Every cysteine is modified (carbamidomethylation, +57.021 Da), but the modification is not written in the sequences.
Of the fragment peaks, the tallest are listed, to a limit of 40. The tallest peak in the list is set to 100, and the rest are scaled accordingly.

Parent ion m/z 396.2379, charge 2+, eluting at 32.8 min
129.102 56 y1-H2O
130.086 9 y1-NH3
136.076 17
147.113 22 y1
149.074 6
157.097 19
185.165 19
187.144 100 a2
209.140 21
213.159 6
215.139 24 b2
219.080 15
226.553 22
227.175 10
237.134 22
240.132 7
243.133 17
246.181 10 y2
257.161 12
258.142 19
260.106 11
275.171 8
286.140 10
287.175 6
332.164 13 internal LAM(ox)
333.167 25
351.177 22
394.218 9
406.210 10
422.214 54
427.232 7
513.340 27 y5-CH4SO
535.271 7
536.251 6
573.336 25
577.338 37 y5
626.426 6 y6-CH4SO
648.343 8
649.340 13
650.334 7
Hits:
1. TLAM(ox)IVK (near certain, 98%)
PTMs: oxidation on M4; Elemental formula: C35H66N8O10S; Calculated mass: 790.4623 Da; Error: -1.3 ppm; Matched intensity: 41%; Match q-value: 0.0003; Protein: Methionine--tRNA ligase (metG, H9UC66); Protein positions: 362-368; Organism: Fervidobacterium pennivorans; Stretches of unproven order: T1-L2, A3-I5

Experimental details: Biological source: Fervidobacterium pennivorans DSM 9078. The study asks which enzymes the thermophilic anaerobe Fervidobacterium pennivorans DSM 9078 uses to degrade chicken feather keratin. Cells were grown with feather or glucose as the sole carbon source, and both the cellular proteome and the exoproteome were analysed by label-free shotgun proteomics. Experimental condition: strain: DSM 9078; genome: CP003260. Peptides were produced with trypsin as the protease. The measurements were made on Orbitrap Exploris 480.